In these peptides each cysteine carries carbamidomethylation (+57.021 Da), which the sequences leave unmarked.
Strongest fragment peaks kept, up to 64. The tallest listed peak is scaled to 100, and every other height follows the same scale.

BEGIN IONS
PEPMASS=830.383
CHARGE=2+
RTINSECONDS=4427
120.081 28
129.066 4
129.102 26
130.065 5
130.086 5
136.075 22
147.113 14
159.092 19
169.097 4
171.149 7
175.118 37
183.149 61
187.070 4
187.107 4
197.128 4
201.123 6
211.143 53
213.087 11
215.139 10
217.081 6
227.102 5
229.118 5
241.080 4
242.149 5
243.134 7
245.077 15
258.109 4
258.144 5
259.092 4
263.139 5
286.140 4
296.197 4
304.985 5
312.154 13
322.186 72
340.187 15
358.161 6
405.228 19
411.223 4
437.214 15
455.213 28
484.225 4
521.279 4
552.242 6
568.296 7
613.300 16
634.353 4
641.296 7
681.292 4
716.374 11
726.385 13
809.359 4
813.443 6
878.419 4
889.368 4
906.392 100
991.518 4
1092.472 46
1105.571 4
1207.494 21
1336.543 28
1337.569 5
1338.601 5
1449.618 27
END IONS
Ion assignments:
175.118 y1 +R
322.186 y2 +F
437.214 y3 +D
552.242 y4 +D
906.392 y7 +PQE
1092.472 y8 +W
1207.494 y9 +D
1336.543 y10 +E
1449.618 y11 +L
211.143 b2 +LP
568.296 b5 +LED
889.368 y7-NH3
183.149 a2
215.139 int. LE-CO
217.081 int. ED-CO
243.134 int. LE
245.077 int. ED
258.109 int. QE
340.187 int. PLE
358.161 int. LED
455.213 int. PLED
641.296 int. PLEDW
120.081 imm. F
159.092 imm. W
Putative peptide: LPLEDWPQEDDFR [0.99]
Mods: none; Monoisotopic mass: 1658.7577 Da; Matched intensity: 68%; Bond coverage: 9 of 12; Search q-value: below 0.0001; Organism: Mus musculus; Measured neutral mass: 1658.751 Da

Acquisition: The material is from Mus musculus. Sample conditions: material: male germ cells; time: round spermatids; fraction: fraction 1. Digestion of the proteins employed trypsin. Acquired on Q Exactive HF with HCD.